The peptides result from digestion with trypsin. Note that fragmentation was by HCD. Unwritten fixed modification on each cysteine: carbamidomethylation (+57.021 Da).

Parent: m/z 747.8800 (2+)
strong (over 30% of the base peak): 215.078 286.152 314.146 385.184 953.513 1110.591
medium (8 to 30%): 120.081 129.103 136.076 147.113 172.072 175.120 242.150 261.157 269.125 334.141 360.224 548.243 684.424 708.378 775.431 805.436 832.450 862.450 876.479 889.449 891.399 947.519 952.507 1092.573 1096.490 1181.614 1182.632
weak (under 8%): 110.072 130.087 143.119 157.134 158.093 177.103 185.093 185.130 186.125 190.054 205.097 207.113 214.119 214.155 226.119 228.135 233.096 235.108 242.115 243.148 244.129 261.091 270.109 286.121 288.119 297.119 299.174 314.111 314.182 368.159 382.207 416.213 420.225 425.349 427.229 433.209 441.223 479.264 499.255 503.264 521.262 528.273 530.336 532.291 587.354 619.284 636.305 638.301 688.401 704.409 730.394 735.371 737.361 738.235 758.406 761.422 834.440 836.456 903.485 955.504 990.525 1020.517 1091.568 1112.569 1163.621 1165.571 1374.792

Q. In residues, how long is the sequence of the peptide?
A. A total of 15 residues.

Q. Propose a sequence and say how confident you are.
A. (+43.01)-GNVAYATSTGGIVNK
Reliability: firm

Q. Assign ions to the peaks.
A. y1 at 147.113; y2 at 261.157; y3 at 360.224; y5 at 530.336; y6 at 587.354; y7 at 688.401; y8 at 775.431; y9 at 876.479; y10 at 947.519; y11 at 1110.591; y12 at 1181.614; b2 at 215.078; b3 at 314.146; b4 at 385.184; b5 at 548.243; b6 at 619.284; y1-18 at 129.103; y1-17 at 130.087; y2-17 at 244.129; y8-17 at 758.406; y11-18 at 1092.573; y12-18 at 1163.621; b3-17 at 297.119; b4-17 at 368.159; a3 at 286.152; int. NV-28 at 186.125; int. AY-28 at 207.113; int. NV at 214.119; int. GGI at 228.135; int. AY at 235.108; immonium Y at 136.076

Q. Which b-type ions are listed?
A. b2, b3, b4, b5 and b6.

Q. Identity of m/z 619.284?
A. That peak, m/z 619.284, is b6: the first 6 residues (GNVAYA), charge 1+.

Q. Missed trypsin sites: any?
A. Missed cleavages: none.

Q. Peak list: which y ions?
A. y1, y2, y3, y5, y6, y7, y8, y9, y10, y11 and y12.